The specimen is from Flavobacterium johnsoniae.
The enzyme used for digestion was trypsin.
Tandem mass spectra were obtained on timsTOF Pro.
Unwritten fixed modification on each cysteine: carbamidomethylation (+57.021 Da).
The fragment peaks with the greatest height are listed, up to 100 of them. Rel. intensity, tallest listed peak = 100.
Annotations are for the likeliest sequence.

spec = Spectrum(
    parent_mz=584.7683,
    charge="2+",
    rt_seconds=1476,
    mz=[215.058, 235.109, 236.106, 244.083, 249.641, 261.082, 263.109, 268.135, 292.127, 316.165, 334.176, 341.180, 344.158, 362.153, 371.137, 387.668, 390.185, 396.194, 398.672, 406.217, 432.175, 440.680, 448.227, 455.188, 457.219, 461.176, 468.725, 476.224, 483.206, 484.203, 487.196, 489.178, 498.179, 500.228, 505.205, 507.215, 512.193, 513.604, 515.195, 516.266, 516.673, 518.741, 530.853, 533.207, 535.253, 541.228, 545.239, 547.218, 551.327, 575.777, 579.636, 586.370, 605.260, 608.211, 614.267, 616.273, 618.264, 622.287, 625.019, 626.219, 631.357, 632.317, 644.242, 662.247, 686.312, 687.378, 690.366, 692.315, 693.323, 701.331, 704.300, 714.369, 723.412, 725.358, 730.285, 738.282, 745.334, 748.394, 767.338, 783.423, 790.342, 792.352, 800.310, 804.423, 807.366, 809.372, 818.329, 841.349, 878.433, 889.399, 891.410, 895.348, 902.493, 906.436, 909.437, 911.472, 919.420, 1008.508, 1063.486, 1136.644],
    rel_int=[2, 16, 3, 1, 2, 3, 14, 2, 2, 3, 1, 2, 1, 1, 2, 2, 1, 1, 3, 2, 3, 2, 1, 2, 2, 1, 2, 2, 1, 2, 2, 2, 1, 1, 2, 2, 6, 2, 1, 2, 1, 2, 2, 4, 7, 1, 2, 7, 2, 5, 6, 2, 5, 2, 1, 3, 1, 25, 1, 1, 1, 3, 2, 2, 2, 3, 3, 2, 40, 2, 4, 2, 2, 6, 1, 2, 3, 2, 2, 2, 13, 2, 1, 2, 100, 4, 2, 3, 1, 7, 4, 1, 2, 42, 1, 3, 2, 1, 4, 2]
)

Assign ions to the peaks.
235.109: a(2)
334.176: a(3)
344.158: b(3)-H2O
518.741: y(9)-NH3(2+)
535.253: y(4)
605.260: y(5)-NH3
616.273: b(6)-H2O
622.287: y(5)
693.323: y(6)
790.342: y(7)-NH3
807.366: y(7)
906.436: y(8)

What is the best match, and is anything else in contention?
- DFVNASEMQK - confident, 99%

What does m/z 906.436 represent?
For m/z 906.436, the assignment is y(8): the last 8 residues (VNASEMQK), charge 1+.

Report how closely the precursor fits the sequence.
-0.8 ppm, based on a calculated m/z of 584.7688.

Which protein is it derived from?
tRNA-2-methylthio-N(6)-dimethylallyladenosine synthase (miaB, A5FIU2), residues 237 to 246.